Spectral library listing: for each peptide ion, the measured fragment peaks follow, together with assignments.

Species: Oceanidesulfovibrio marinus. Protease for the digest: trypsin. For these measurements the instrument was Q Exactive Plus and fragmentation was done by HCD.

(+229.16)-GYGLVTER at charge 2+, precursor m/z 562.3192
<pre>
102.06, int 63 "imm. E"
112.09, int 75 "imm. R-NH3"
115.09, int 34
116.07, int 66
120.08, int 33
136.08, int 79 "imm. Y"
140.45, int 67
140.46, int 53
158.09, int 108 "y1-NH3"
173.15, int 32
175.12, int 1000 "y1"
176.16, int 51
188.16, int 39
220.47, int 62
220.49, int 31
220.73, int 75
220.74, int 39
230.17, int 424 "intact tag"
231.10, int 38
237.17, int 37
248.18, int 37
269.12, int 91
287.13, int 85 "y2-NH3"
287.19, int 58 "b1"
331.22, int 58
376.28, int 125
388.18, int 43 "y3-NH3"
447.31, int 52
451.21, int 48
473.33, int 459
507.28, int 46 "b3"
516.34, int 46
519.22, int 31
528.82, int 135
529.83, int 298
531.30, int 38
539.32, int 40
539.82, int 222
540.30, int 72
540.62, int 32
552.83, int 287
586.41, int 33
603.37, int 39
620.36, int 149 "b4"
686.41, int 30
687.41, int 48
704.42, int 83
705.42, int 107
706.42, int 108
719.43, int 111 "b5"
721.42, int 30
791.45, int 44
792.46, int 78
818.51, int 66
819.51, int 75
820.48, int 47 "b6"
893.50, int 63
894.47, int 46
947.54, int 61
948.56, int 130
949.52, int 79 "b7"
963.53, int 68
964.54, int 287
969.52, int 77
</pre>
Confidence: confident, 99%

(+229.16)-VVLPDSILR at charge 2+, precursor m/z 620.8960
<pre>
102.06, int 24
110.07, int 57
120.08, int 58
136.08, int 52
156.08, int 28
159.09, int 131
173.15, int 23
175.12, int 136 "y1"
176.16, int 25
183.15, int 55
211.14, int 33
230.17, int 323 "intact tag"
248.18, int 57
255.14, int 33
271.18, int 31 "y2-NH3"
280.16, int 99
301.24, int 50 "a1"
316.22, int 32
329.24, int 123 "b1"
343.25, int 50
344.21, int 450
355.19, int 70
376.27, int 124
385.26, int 29
392.23, int 36
428.31, int 68 "b2"
429.30, int 379
432.23, int 37
434.23, int 25
442.32, int 48
447.31, int 37
448.23, int 25
456.31, int 65
457.30, int 1000
488.32, int 172 "y4"
507.25, int 25
512.76, int 56
523.34, int 35
541.39, int 76 "b3"
556.33, int 37
571.36, int 22
576.37, int 42
577.32, int 25
592.37, int 246
594.38, int 52
611.89, int 23 "precursor-H2O++"
666.33, int 30
700.40, int 46 "y6"
709.38, int 25
723.42, int 29
753.47, int 88 "b5"
765.39, int 46
783.44, int 23
801.46, int 36
813.48, int 25 "y7"
840.50, int 32 "b6"
854.48, int 32
856.53, int 30
872.49, int 73
912.55, int 63 "y8"
935.50, int 26
1082.66, int 30
1083.66, int 67
1086.67, int 42
</pre>
Confidence: confident, 99%

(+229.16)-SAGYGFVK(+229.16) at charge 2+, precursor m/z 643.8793
<pre>
110.07, int 212
119.09, int 56
120.08, int 90 "imm. F"
135.08, int 116
136.08, int 172 "imm. Y"
156.08, int 339
175.12, int 228
183.15, int 154
220.58, int 156
229.03, int 140
230.17, int 1000 "intact tag"
235.12, int 370
247.04, int 73
248.18, int 128
253.13, int 388
255.10, int 212
271.04, int 97
277.54, int 62
278.04, int 73
317.20, int 133 "b1"
340.19, int 124
344.19, int 80
345.20, int 166
363.10, int 59
368.18, int 111
374.22, int 107
375.08, int 58
376.28, int 524 "y1"
377.20, int 57
388.24, int 122 "b2"
394.20, int 72
445.26, int 59 "b3"
473.33, int 95
475.34, int 108 "y2"
477.32, int 104
531.27, int 119
556.80, int 65
584.36, int 145
592.35, int 130
608.32, int 97 "b4"
612.31, int 69
615.37, int 116
634.87, int 121 "precursor-H2O++"
665.87, int 81
675.39, int 57
679.43, int 120 "y4"
688.15, int 78
701.39, int 100
739.39, int 87
812.41, int 112 "b6"
838.45, int 76
840.44, int 581
887.51, int 92
899.52, int 86 "y6"
902.45, int 91
911.48, int 102 "b7"
944.49, int 260
970.56, int 86 "y7"
1057.59, int 107
1096.51, int 108
1128.62, int 222
1129.62, int 231
1130.63, int 237
1132.64, int 144
</pre>
Confidence: confident, 98%

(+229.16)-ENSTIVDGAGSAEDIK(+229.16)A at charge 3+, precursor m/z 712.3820
<pre>
144.07, int 53
159.08, int 73
175.12, int 175
198.09, int 100
201.09, int 75
215.10, int 53
230.17, int 361 "intact tag"
244.09, int 55 "internal DGA"
270.15, int 105
272.12, int 120 "internal VDG"
300.17, int 68
301.21, int 209
309.17, int 325
312.15, int 73
314.68, int 60
316.11, int 57 "internal AED"
326.68, int 63
329.68, int 84
335.68, int 167
350.69, int 83
359.69, int 143
368.70, int 234
376.27, int 237
376.66, int 203
378.71, int 139
387.71, int 143
402.25, int 64
414.29, int 203
432.26, int 69
437.25, int 190
447.31, int 1000 "y2"
523.27, int 301
558.79, int 112
560.40, int 429 "y3"
571.39, int 326
575.32, int 55
577.35, int 170
578.36, int 190
642.37, int 57
643.32, int 94 "b4-H2O"
661.33, int 188 "b4"
675.42, int 373 "y4"
687.29, int 129
703.91, int 54
736.39, int 126
752.32, int 58
774.42, int 512 "b5"
804.46, int 295 "y5"
808.47, int 84
845.46, int 129
846.46, int 254
873.49, int 263 "b6"
875.50, int 132 "y6"
915.41, int 194
932.38, int 95
988.51, int 182 "b7"
996.44, int 85
1009.52, int 98
1019.56, int 69 "y8"
1045.53, int 108 "b8"
1094.44, int 264
1116.58, int 119 "b9"
1240.49, int 267
1265.68, int 94
</pre>
Confidence: confident, 99%

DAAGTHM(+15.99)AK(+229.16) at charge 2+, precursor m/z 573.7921
<pre>
102.81, int 10
110.07, int 62 "imm. H"
120.08, int 11
136.06, int 14
149.02, int 30
158.09, int 17
159.08, int 26 "a2"
175.12, int 60
187.07, int 32 "b2"
195.08, int 24
201.12, int 15
220.47, int 75
221.10, int 11
230.17, int 36 "intact tag"
239.11, int 11
245.12, int 14
248.18, int 21
258.11, int 23 "b3"
285.19, int 15
301.66, int 10
312.18, int 11
315.13, int 24 "b4"
334.21, int 103 "y4-CH4SO++"
366.21, int 75 "y4++"
375.22, int 12
376.28, int 60 "y1"
384.73, int 14 "y5-CH4SO++"
392.22, int 87
393.23, int 153
398.17, int 11 "b5-H2O"
410.23, int 439
411.24, int 1000
416.18, int 13 "b5"
416.73, int 17 "y5++"
445.24, int 27 "y6++"
447.31, int 135 "y2"
448.76, int 61 "y7-CH4SO++"
480.76, int 17 "y7++"
484.28, int 43 "y8-CH4SO++"
503.26, int 15
507.23, int 17
510.77, int 12
516.28, int 20 "y8++"
525.24, int 26 "a6"
530.35, int 113 "y3-CH4SO"
532.79, int 49
533.28, int 20
535.23, int 22 "b6-H2O"
541.29, int 17
541.79, int 344 "precursor-CH4SO++"
542.82, int 11
546.31, int 24
553.24, int 37 "b6"
555.28, int 29
556.32, int 11
557.25, int 10
557.30, int 10
564.79, int 39 "precursor-H2O++"
594.35, int 52 "y3"
636.27, int 13 "b7-CH4SO"
667.41, int 51 "y4-CH4SO"
731.41, int 26 "y4"
</pre>
Confidence: confident, 99%